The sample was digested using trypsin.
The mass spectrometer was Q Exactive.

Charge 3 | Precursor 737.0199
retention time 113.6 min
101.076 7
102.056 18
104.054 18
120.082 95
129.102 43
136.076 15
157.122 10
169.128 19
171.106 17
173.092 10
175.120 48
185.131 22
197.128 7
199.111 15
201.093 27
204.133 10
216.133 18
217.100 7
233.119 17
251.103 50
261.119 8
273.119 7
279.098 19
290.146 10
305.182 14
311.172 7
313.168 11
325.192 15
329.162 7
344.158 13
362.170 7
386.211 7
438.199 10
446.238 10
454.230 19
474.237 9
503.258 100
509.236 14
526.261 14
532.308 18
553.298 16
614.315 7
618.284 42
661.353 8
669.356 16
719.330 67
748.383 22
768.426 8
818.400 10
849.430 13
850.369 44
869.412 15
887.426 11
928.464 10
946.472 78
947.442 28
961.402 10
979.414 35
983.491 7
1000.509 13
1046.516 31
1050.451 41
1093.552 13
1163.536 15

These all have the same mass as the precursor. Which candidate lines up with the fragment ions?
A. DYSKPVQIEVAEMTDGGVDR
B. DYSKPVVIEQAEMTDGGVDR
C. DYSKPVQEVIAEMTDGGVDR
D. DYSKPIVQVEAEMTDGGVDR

C, which is DYSKPVQEVIAEMTDGGVDR. For the b and y ions, the match counts are 11 for A, 10 for B, 14 for C and 10 for D.

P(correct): 0.99
Ion assignments:
102.056 imm. E
104.054 imm. M
136.076 imm. Y
175.120 y1
197.128 internal PV
216.133 internal SK
251.103 a2
273.119 y2-NH3
279.098 b2
290.146 y2
446.238 y4
454.230 internal PVQE
503.258 y5
553.298 internal PVQEV
618.284 y6
719.330 y7
818.400 b7
850.369 y8
947.442 b8
961.402 y9-H2O
979.414 y9
1046.516 b9
1050.451 y10
1163.536 y11
Apparently also in the isolation window: SGPVNAPYTLLFPTSEGGLTGK/3 at m/z 736.05, with y2 204.133, y3 305.182, b6 526.261, y6 532.308, y7 661.353, y8 748.383, y9 849.430, b9 887.426, b10 1000.509, y11 1093.552